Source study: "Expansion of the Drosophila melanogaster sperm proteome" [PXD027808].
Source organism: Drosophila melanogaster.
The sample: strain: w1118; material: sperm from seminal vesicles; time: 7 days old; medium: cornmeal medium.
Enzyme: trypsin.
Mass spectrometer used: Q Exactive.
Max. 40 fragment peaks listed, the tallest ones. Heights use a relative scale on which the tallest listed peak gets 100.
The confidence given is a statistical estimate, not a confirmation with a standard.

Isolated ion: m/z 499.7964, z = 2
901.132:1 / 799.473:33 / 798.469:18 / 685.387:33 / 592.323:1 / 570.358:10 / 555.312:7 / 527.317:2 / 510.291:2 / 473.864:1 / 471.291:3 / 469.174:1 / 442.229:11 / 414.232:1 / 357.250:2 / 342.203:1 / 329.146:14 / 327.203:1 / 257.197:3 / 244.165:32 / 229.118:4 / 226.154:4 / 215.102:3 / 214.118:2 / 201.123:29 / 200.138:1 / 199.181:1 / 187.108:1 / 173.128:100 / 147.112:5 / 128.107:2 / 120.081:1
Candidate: SLIDVNLPK
Probability correct: 99%
Formula: C45H79N11O14
Calculated mass: 997.5808 Da
Error: -2.6 ppm
Matched intensity: 83%
Cleavages seen: 7 of 8
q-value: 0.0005
From protein: Dynein heavy chain at 62B (Dhc62B, Q7KVA7)
Measured neutral mass: 997.578 Da
Residues the ladder does not order: S1-L2
Fragment annotation: 147.112: y1, 173.128: a2, 187.108: internal DV-CO, 201.123: b2, 214.118: internal VN, 215.102: internal DV, 226.154: y2-H2O, 229.118: internal ID, 244.165: y2, 327.203: internal VNL, 329.146: internal DVN, 342.203: internal LID, 357.250: y3, 442.229: internal IDVN, 471.291: y4, 510.291: b5-H2O, 570.358: y5, 685.387: y6, 798.469: y7